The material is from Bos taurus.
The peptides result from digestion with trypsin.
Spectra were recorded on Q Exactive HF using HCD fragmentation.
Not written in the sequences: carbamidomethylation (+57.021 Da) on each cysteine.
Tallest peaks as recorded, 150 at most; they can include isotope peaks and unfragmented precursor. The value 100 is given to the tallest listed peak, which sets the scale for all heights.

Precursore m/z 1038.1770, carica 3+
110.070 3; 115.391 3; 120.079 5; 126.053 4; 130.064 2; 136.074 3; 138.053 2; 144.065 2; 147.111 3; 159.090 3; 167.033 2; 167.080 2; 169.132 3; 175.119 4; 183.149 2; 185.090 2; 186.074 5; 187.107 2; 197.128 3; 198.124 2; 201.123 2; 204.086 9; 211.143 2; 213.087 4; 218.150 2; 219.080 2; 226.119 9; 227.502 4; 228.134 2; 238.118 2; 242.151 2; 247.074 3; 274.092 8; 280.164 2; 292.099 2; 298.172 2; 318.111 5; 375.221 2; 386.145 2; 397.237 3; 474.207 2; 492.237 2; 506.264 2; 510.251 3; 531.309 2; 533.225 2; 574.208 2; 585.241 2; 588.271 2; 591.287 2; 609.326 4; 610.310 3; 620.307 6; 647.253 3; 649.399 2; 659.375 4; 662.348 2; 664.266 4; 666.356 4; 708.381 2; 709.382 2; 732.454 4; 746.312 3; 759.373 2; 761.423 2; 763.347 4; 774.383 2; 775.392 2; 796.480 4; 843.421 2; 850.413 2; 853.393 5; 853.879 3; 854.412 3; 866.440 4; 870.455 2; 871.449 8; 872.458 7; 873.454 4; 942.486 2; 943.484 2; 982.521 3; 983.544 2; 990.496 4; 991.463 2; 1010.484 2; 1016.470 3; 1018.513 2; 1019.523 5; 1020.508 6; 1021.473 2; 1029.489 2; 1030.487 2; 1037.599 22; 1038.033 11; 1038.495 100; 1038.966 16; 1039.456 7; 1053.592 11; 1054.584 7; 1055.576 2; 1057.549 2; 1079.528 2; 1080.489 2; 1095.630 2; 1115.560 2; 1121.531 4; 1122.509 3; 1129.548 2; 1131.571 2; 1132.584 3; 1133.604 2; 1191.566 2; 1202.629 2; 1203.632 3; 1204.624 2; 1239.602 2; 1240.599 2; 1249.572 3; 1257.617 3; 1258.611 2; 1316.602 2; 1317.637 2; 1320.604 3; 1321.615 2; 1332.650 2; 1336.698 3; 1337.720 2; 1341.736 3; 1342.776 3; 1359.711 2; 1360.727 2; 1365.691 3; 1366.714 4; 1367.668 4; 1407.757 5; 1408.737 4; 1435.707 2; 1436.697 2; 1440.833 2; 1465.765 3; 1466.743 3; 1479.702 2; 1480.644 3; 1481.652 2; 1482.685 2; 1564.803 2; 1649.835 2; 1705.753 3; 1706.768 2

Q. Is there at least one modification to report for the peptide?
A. None to report.

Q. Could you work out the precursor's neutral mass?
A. 3111.509 Da, the result of (m/z minus 1.00728) times 3.

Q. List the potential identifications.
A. {"SLLVVHFWAPWAPQCAQMNDVMAELAK": "99%"}

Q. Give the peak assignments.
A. 110.070 imm. H, 120.079 imm. F, 147.111 y1, 159.090 imm. W, 201.123 b2, 218.150 y2, 531.309 y5, 585.241 internal-PQCAQ, 649.399 b6, 662.348 y6, 761.423 y7, 796.480 b7, 853.393 y15 2+, 990.496 y9, 1021.473 y18-H2O 2+, 1053.592 b9, 1121.531 y10, 1249.572 y11, 1320.604 y12, 1321.615 y12 isotope, 1336.698 b11, 1407.757 b12, 1480.644 y13, 1481.652 y13 isotope, 1705.753 y15, 1706.768 y15 isotope

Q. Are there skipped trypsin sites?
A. No missed sites.